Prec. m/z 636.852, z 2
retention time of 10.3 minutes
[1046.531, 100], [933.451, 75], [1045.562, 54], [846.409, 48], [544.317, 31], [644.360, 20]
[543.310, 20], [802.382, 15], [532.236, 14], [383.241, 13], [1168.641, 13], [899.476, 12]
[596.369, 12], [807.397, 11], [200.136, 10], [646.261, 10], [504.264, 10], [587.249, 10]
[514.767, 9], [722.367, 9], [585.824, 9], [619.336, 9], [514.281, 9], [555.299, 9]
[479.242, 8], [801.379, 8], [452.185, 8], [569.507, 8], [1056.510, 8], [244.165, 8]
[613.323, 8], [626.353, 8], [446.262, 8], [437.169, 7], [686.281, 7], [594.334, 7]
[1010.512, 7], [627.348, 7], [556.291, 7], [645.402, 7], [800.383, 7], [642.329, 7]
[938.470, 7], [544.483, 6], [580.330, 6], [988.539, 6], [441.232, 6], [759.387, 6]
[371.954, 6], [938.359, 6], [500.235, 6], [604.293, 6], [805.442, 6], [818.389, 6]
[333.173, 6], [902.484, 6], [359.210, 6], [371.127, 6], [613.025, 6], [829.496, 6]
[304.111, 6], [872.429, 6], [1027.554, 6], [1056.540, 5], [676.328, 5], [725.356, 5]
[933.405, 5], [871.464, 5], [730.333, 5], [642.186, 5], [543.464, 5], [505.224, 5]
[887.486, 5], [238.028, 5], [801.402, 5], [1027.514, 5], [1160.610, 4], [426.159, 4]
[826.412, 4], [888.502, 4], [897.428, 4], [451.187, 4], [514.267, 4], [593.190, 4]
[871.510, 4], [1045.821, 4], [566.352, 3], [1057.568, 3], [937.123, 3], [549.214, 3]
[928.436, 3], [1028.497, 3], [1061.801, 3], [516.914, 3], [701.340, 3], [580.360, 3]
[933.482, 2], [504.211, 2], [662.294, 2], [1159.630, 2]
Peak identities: [(333.17, "y3+ +EGK"), (446.26, "y4+ +I"), (543.31, "y5+ +P"), (644.36, "y6+ +T"), (759.39, "y7+ +D"), (846.41, "y8+ +S"), (933.45, "y9+ +S"), (1046.53, "y10+ +L"), (1159.63, "y11+ +L"), (626.35, "y6-H2O+"), (514.77, "y10-H2O++"), (304.11, "int(SDT)"), (441.23, "int(TPIE)")]
Best candidate: LLLSSDTPIEGK [very strong, 99%]
Intensity explained: 33% | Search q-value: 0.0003 | Stretches of unproven order: E10-K12

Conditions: Enzyme used for proteolysis: trypsin.